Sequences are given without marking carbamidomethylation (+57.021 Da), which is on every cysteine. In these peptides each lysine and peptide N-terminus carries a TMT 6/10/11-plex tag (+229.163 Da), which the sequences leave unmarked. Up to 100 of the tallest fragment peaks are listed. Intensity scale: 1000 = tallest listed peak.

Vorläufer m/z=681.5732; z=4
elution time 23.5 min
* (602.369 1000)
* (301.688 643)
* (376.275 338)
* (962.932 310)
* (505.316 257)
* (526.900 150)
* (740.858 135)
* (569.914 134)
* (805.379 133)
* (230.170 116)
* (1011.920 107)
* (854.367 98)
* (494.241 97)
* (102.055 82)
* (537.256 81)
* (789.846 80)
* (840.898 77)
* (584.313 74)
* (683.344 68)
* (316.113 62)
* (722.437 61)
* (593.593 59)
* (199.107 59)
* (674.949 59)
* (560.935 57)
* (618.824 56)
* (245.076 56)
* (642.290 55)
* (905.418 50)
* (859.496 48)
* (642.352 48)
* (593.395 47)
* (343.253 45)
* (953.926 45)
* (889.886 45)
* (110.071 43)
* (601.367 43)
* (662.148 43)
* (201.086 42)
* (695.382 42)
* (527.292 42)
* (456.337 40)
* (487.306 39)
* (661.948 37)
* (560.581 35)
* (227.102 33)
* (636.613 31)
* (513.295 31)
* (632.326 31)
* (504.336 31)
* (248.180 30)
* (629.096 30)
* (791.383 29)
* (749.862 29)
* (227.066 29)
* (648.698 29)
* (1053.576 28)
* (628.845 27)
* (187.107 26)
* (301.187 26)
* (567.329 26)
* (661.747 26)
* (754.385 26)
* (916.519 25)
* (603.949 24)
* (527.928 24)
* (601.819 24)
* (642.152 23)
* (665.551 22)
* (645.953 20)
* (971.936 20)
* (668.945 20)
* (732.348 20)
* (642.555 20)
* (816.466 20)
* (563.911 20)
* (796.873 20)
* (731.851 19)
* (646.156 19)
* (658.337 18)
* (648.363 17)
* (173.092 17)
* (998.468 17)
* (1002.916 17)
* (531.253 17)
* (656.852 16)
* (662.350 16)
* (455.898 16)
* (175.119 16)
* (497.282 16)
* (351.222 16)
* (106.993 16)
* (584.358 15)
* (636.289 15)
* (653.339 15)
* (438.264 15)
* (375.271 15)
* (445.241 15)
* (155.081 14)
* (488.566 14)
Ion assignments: 376.275 [y1] | 505.316 [y2] | 602.369 [y3] | 301.688 [y3++] | 351.222 [y4++] | 816.466 [y5] | 343.253 [b1] | 456.337 [b2] | 593.395 [b3] | 722.437 [b4] | 859.496 [b5] | 916.519 [b6] | 1053.576 [b7] | 527.292 [b7++] | 584.313 [b8++] | 789.846 [b11++] | 526.900 [b11+++] | 854.367 [b12++] | 569.914 [b12+++] | 889.886 [b13++] | 593.593 [b13+++] | 636.613 [b14+++] | 1011.920 [b15++] | 674.949 [b15+++] | 487.306 [y2-H2O] | 584.358 [y3-H2O] | 618.824 [b9-H3PO4++] | 683.344 [b10-H3PO4++] | 740.858 [b11-H3PO4++] | 805.379 [b12-H3PO4++] | 840.898 [b13-H3PO4++] | 905.418 [b14-H3PO4++] | 962.932 [b15-H3PO4++] | 1002.916 [b15-H2O++] | 173.092 [EA-CO internal] | 199.107 [PE-CO internal] | 201.086 [EA internal] | 227.066 [ED-H2O internal] | 227.102 [PE internal] | 245.076 [ED internal] | 316.113 [DEA internal] | 102.055 [Imm-E] | 110.071 [Imm-H] | 230.170 [whole tag]
Call: LLHEHGHNS[Phospho]EDEAEDVPEK
Estimated probability: 99%
Next best: nothing close
Theoretical neutral mass: 2722.2641 Da; Explained intensity: 76%; Cleavages seen: 16 of 18; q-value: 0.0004; Protein match: Rho GTPase-activating protein 27 isoform X1 (arhgap27l, A0AC58J1T2); Location: 746-764; Species: Danio rerio

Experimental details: Species: Danio rerio. Digest: trypsin. Acquired on Q Exactive Plus with HCD.